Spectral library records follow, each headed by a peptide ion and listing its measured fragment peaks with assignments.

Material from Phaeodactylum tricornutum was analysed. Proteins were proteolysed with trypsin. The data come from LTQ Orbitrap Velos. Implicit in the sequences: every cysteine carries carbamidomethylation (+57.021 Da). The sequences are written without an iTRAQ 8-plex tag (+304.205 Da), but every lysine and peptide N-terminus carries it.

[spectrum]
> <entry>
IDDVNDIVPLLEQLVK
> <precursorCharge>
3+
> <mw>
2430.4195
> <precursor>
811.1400
133.086 2
181.083 2
183.149 3 [int PL-28]
211.145 10 [int PL]
219.194 7
221.193 2
223.202 3
296.236 2
305.208 4
324.228 9 [int PLL]
325.163 2
371.195 3
396.263 3 [y4^2]
418.297 3 [b1]
450.314 3
451.315 34 [y1]
453.271 16 [int PLLE]
467.301 13
470.298 3
488.746 16
531.291 6
545.288 15
549.379 4
550.384 39 [y2]
561.375 2
581.330 18 [int PLLEQ]
594.821 15
597.393 4
613.888 6 [y8-17^2]
615.407 4
621.897 3
622.398 64 [y8^2]
643.347 7
648.347 2 [b3]
663.469 16 [y3]
671.932 7 [y9^2]
694.418 5
699.888 3
747.413 2 [b4]
756.428 5
774.508 2 [y4-17]
791.528 10 [y4]
793.488 7
807.216 3
820.950 4
856.446 2
861.469 2 [b5]
863.456 3
884.978 2
920.570 21 [y5]
941.526 15
976.485 29 [b6]
1025.612 2
1033.647 7 [y6]
1064.119 7
1089.570 29 [b7]
1105.126 2
1106.114 3
1107.124 6
1187.646 9
1188.636 100 [b8]
1243.788 41 [y8]
1398.782 5 [b10]
1511.831 3
Match confidence: 99%

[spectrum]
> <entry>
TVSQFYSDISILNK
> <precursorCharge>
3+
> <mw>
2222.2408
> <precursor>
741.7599
136.076 27 [immonium Y]
201.122 10 [int IS]
219.194 13
221.194 8
298.141 8
305.209 14 [whole tag]
323.219 13
339.218 6
339.724 7 [y3^2]
385.171 9
416.157 7
434.247 22
451.314 49 [y1]
505.324 16 [b2]
515.777 28
536.787 9
548.322 6
559.291 15
564.413 7
565.358 100 [y2]
592.351 7 [b3]
607.800 13
616.807 30
617.386 7
619.321 6
634.867 7
642.863 11
661.410 7 [y3-17]
673.348 20
677.438 9
678.442 96 [y3]
687.440 6
694.407 11
707.860 43
716.865 42
720.420 27 [b4]
725.163 7
728.307 7
731.907 9
735.400 6
736.064 7
736.663 12
764.385 11
791.524 30 [y4]
834.513 6
853.974 12
854.475 16
861.537 7 [y5-17]
862.526 9
867.488 40 [b5]
868.466 6
878.559 59 [y5]
904.984 6
940.512 7
960.022 11
1030.548 19 [b6]
1049.553 10
1099.577 6 [b7-18]
1117.576 11 [b7]
1232.605 70 [b8]
1345.694 15 [b9]
1414.712 44 [b10-18]
1415.686 6 [b10-17]
1432.735 9 [b10]
Match confidence: 90%

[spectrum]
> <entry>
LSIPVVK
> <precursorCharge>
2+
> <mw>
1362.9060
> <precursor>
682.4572
110.071 16
129.102 9
136.076 16
139.086 15
141.094 28
143.101 25
145.108 26
147.109 24
149.116 14
157.097 13
159.104 26
160.088 7
161.110 26
163.111 13
165.118 11
169.097 6
169.133 20
175.119 34
197.129 25
201.184 100
203.184 44
205.190 31
219.194 64
221.194 28
223.201 22
233.132 9
261.127 27
296.197 17 [int PVV]
304.227 22
305.159 6
305.210 44 [whole tag]
332.199 8
355.196 8
372.233 7
376.247 31
382.217 6
390.299 18 [a1]
402.214 16
418.294 91 [b1]
419.242 8
429.256 8
442.304 10
451.316 63 [y1]
475.314 8
477.333 15 [a2]
481.316 8
487.316 71 [b2-18]
497.223 10
505.326 98 [b2]
528.320 13
550.384 36 [y2]
572.400 11
590.415 23 [a3]
600.400 33 [b3-18]
618.410 46 [b3]
619.421 6
664.281 6
746.505 81 [y4]
814.534 14 [b5]
886.514 24
946.626 10 [y6]
1058.596 21
1059.554 10
1059.740 11
Match confidence: 98%